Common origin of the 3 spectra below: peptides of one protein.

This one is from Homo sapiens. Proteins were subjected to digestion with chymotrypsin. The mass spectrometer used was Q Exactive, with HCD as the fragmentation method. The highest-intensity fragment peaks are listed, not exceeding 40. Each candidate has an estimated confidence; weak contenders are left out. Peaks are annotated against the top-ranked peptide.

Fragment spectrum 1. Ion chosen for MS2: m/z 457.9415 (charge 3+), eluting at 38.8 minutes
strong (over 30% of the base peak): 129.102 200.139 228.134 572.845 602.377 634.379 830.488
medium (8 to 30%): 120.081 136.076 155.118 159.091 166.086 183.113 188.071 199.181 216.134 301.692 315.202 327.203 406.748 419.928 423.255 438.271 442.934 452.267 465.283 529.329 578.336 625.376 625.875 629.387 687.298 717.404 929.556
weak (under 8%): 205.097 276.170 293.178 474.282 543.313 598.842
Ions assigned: [(572.845, "y9^2+"), (200.139, "a2"), (602.377, "y4"), (830.488, "y6"), (228.134, "b2"), (717.404, "y5"), (629.387, "y10^2+"), (929.556, "y7"), (216.134, "int(SK)"), (465.283, "y7^2+"), (159.091, "immonium W"), (529.329, "y8^2+"), (301.692, "y4^2+"), (452.267, "p-17^3+"), (315.202, "int(SKV)"), (419.928, "y10^3+"), (474.282, "y3"), (205.097, "y1"), (293.178, "y4-17^2+")]
Possible peptides:
* NLSKVIDKRLW, confident, 99%

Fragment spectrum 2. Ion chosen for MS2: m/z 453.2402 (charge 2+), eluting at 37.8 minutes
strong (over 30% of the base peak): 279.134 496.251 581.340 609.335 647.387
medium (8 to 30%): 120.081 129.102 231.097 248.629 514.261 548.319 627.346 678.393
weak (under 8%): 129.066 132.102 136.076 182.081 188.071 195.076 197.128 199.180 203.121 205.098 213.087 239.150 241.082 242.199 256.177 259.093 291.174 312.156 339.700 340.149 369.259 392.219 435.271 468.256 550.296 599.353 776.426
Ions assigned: [(496.251, "b4-18"), (279.134, "y2"), (609.335, "b5-18"), (647.387, "y5"), (548.319, "y4"), (514.261, "b4"), (248.629, "b4-18^2+"), (231.097, "a2"), (627.346, "b5"), (241.082, "b2-18"), (599.353, "a5"), (776.426, "y6"), (136.076, "immonium Y"), (259.093, "b2"), (369.259, "int(VRI)"), (340.149, "b3-18"), (392.219, "y3"), (256.177, "int(VR)"), (182.081, "y1")]
Possible peptides:
* EEVRIPY, confident, 99%

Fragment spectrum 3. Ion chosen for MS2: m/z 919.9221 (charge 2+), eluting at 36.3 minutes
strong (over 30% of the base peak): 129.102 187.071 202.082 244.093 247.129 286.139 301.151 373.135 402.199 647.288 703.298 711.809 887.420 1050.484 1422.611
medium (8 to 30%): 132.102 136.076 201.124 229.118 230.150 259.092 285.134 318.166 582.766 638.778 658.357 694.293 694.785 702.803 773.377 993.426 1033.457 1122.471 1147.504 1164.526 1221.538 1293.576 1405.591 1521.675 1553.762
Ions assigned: [(202.082, "b2"), (647.288, "b11^2+"), (711.809, "b12^2+"), (703.298, "b12-17^2+"), (247.129, "y2"), (1422.611, "b12"), (1050.484, "b9"), (301.151, "b3"), (187.071, "int(AD)"), (286.139, "int(VAD)"), (373.135, "int(NEE)"), (887.420, "b8"), (402.199, "b4"), (244.093, "int(QD)"), (638.778, "b11-17^2+"), (132.102, "y1"), (1164.526, "b10"), (773.377, "b7"), (259.092, "int(EE)"), (230.150, "int(TK)"), (1293.576, "b11"), (318.166, "y3"), (582.766, "b10^2+"), (201.124, "int(VT)"), (658.357, "b6"), (1521.675, "b13"), (702.803, "b12-18^2+"), (1405.591, "b12-17"), (136.076, "immonium Y"), (1147.504, "b10-17"), (229.118, "y2-18"), (1033.457, "b9-17")]
Possible peptides:
* SNVTKQDNYNEEVADL, confident, 99%

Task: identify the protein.
Activating signal cointegrator 1 complex subunit 3 (ASCC3, Q8N3C0).